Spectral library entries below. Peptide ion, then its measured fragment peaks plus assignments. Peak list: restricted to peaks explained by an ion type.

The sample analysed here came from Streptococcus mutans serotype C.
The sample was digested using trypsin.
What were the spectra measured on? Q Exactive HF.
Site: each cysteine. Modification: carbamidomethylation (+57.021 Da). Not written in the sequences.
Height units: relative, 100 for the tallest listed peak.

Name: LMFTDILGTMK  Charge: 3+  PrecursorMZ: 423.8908
436.223, 100 y(4);
120.081, 66 imm(F);
217.137, 52 a(2);
549.306, 49 y(5);
418.212, 48 parent-NH3^3;
245.131, 47 b(2);
129.103, 43 y(1)-H2O;
147.113, 43 y(1);
278.154, 39 y(2);
104.053, 31 imm(M);
346.139, 23 int FTD-H2O;
364.149, 22 int FTD;
130.087, 18 y(1)-NH3;
379.202, 17 y(3);
608.278, 17 b(5);
272.161, 13 int LGT;
330.167, 12 int TDI;
495.192, 12 int MFTD;
231.114, 10 int FT-H2O;
251.122, 7 int MF-CO;
531.297, 6 y(5)-H2O;
477.235, 6 int FTDI;
392.201, 6 b(3);
88.040, 6 imm(D);
279.115, 6 int MF;
590.260, 5 b(5)-H2O;
249.124, 5 int FT;
221.130, 4 int FT-CO;
217.083, 4 int TD
Confidence in the match: firm

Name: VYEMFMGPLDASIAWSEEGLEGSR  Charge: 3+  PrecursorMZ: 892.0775
963.437, 100 y(9);
1149.515, 89 y(10);
1220.554, 65 y(11);
618.320, 49 y(6);
747.364, 39 y(7);
876.404, 39 y(8);
319.172, 37 y(3);
235.144, 34 a(2);
263.139, 28 b(2);
392.180, 23 b(3);
448.215, 20 y(4);
383.191, 18 int GPLD;
326.168, 15 int PLD;
1420.679, 12 y(13);
801.337, 12 b(6);
858.362, 12 b(7);
293.113, 10 int YE;
670.293, 10 b(5);
1323.569, 9 b(12)-H2O;
1333.628, 8 y(12);
397.207, 8 int PLDA;
424.155, 7 int YEM;
561.295, 7 y(5);
258.124, 7 int AW;
279.117, 7 int MF;
1131.505, 7 y(10)-H2O;
945.428, 6 y(9)-H2O;
729.360, 5 y(7)-H2O;
1341.577, 4 b(12);
408.160, 4 int EMF;
1202.545, 4 y(11)-H2O;
1491.691, 4 y(14);
1606.729, 4 y(15);
642.291, 4 a(5);
571.225, 3 int YEMF;
1203.530, 3 y(11)-NH3;
262.152, 3 y(2);
1183.495, 3 b(10);
430.202, 3 y(4)-H2O;
251.121, 3 int MF-CO;
201.123, 2 int SI;
302.146, 2 y(3)-NH3;
601.300, 2 y(6)-NH3;
261.090, 2 int EM;
365.187, 2 y(7)-H2O^2;
346.124, 2 int SEE;
187.070, 2 int DA
Confidence in the match: firm

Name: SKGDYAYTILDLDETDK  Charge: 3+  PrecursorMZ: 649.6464
136.076, 100 imm(Y);
835.367, 82 y(7);
948.450, 65 y(8);
720.337, 44 y(6);
886.393, 33 b(8);
868.385, 33 b(8)-H2O;
607.256, 33 y(5);
622.283, 28 b(6);
492.226, 23 y(4);
363.186, 22 y(3);
785.345, 22 b(7);
147.113, 20 y(1);
201.123, 16 int LD-CO;
229.118, 15 int LD;
999.469, 14 b(9);
262.140, 13 y(2);
1061.530, 13 y(9);
551.245, 11 b(5);
216.134, 11 b(2);
245.078, 6 int DE;
231.097, 6 int ET;
981.469, 6 b(9)-H2O;
474.215, 6 y(4)-H2O
Confidence in the match: firm

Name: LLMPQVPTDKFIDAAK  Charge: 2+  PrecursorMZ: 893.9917
1105.589, 100 y(10);
226.118, 77 int PQ;
227.175, 51 b(2);
325.186, 39 int PQV;
199.180, 33 a(2);
1429.762, 27 y(13);
715.385, 26 y(13)^2;
1204.653, 17 y(11);
129.102, 16 y(1)-H2O;
792.451, 8 y(7);
456.225, 8 int MPQV;
404.213, 7 y(4);
702.378, 6 int PTDKFI;
357.157, 6 int MPQ;
664.361, 6 y(6);
198.123, 6 int PQ-CO;
147.113, 6 y(1);
583.322, 5 b(5);
218.150, 5 y(2)
Confidence in the match: firm